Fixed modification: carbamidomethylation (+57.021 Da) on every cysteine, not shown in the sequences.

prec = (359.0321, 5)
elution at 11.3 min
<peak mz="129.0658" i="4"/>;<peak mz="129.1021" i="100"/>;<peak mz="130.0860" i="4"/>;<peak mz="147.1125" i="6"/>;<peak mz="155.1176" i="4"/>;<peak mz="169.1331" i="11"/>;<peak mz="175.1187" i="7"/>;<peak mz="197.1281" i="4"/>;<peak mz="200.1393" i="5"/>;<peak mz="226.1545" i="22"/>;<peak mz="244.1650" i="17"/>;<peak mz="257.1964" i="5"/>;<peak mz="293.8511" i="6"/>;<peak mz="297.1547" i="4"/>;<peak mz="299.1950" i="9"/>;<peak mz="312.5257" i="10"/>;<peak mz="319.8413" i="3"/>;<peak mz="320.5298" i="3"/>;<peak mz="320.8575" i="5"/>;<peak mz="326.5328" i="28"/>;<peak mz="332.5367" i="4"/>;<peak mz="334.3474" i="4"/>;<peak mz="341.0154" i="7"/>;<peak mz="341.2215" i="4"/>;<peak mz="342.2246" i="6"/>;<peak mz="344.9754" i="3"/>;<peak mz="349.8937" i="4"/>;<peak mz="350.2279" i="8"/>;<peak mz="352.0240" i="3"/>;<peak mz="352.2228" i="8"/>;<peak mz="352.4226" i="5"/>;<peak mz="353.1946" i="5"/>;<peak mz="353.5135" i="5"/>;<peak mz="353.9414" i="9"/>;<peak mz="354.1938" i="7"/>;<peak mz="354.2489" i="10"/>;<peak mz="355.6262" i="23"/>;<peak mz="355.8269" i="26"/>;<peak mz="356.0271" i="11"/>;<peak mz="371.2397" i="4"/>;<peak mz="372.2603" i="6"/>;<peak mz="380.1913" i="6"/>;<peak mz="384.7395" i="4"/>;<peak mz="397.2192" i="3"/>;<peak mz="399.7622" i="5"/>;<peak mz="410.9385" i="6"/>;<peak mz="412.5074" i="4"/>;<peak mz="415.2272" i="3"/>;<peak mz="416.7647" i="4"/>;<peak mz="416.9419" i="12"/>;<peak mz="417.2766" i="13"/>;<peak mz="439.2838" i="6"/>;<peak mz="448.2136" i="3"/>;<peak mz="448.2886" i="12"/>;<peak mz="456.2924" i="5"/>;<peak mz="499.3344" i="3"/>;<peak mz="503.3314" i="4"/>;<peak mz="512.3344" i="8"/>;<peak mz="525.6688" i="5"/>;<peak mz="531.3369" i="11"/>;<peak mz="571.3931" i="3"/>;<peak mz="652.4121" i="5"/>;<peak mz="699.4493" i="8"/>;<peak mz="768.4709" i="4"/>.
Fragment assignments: y1-H2O (129.10); y1-NH3 (130.09); y1 (147.11); b2 (200.14); y2-H2O (226.15); y2 (244.17); b4-NH3 (297.15); y9^3 (299.20); y7^2 (350.23); y3-H2O (354.25); p-NH3^5 (355.63); p-NH3^5 M+1 (355.83); p-NH3^5 M+2 (356.03); y3 (372.26); b8^2 (384.74); b5-H2O (397.22); y8^2 (399.76); b5 (415.23); y12^3 (416.94); y12^3 M+1 (417.28); y9^2 (448.29); y10^2 (512.33); y16^3 (531.34); y5 (571.39); y7 (699.45); b8 (768.47)
Shortlist:
* KAGGTKPKKPVGAAKKPK, confident, 99%
Modifications: none
Error: -0.7 ppm
Intensity explained: 61%
Protein's organism: Homo sapiens
Observed mass: 1790.124 Da
Residues whose order the peaks leave open: K1-A2, G3-T5, P7-K8, G12-A13, A14-K15

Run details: This sample is of Homo sapiens origin. The sample: strain: HEK293T; material: cells. Protein cleavage by trypsin. MS/MS fragmentation: HCD.